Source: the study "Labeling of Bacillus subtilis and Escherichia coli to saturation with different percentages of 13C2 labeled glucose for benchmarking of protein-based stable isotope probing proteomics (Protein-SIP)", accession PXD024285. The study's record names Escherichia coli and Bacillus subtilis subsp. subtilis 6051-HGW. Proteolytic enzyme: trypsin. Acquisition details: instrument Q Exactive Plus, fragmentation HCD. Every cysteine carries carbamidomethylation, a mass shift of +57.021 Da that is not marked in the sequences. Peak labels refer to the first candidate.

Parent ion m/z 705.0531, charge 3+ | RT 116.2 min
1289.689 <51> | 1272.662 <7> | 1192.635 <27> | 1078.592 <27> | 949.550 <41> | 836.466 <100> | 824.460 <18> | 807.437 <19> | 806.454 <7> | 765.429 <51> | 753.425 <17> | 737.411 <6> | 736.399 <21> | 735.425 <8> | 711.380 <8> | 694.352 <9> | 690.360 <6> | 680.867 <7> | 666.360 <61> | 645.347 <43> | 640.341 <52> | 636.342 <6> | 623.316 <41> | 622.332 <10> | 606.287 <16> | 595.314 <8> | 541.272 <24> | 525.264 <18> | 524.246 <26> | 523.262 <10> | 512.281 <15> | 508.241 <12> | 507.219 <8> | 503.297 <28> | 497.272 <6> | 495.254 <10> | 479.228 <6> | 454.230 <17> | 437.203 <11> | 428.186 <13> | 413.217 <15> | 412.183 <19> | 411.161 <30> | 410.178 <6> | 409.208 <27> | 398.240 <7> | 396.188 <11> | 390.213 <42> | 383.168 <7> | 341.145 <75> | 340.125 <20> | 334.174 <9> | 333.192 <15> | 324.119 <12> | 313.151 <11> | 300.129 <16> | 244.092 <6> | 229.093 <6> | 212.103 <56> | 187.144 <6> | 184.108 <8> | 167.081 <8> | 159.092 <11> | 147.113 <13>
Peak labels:
147.11: y_1
333.19: y_2
390.21: y_3
503.30: y_4
666.36: y_5
765.43: y_6
836.47: y_7
949.55: y_8
1078.59: y_9
1192.64: y_10
1289.69: y_11
645.35: y_11^2+
680.87: y_12^2+
737.41: y_13^2+
428.19: b_4
541.27: b_5
640.34: b_6
753.43: b_7
824.46: b_8
1272.66: y_11-17
636.34: y_11-18^2+
340.13: b_3-17
410.18: b_4-18
411.16: b_4-17
523.26: b_5-18
524.25: b_5-17
622.33: b_6-18
623.32: b_6-17
736.40: b_7-17
806.45: b_8-18
807.44: b_8-17
184.11: int PN-28
212.10: int PN
229.09: int NN
244.09: int NE
300.13: int NNA
334.17: int AVY
341.15: int PNE
398.24: int NALV
412.18: int APNE
413.22: int NNAL
454.23: int PNEL
525.26: int PNELA
159.09: W immonium
Proposed peptides:
* QNNALVIAPNELAVYLGWK, probability 99%
Precursor error: +0.3 ppm; Intensity explained: 84%; Cleavages seen: 15 of 18; Source protein: UPF0173 metal-dependent hydrolase YtkL (ytkL, Q795U4); Position in protein: 63-81; Protein's organism: Bacillus subtilis; Precursor neutral mass: 2112.137 Da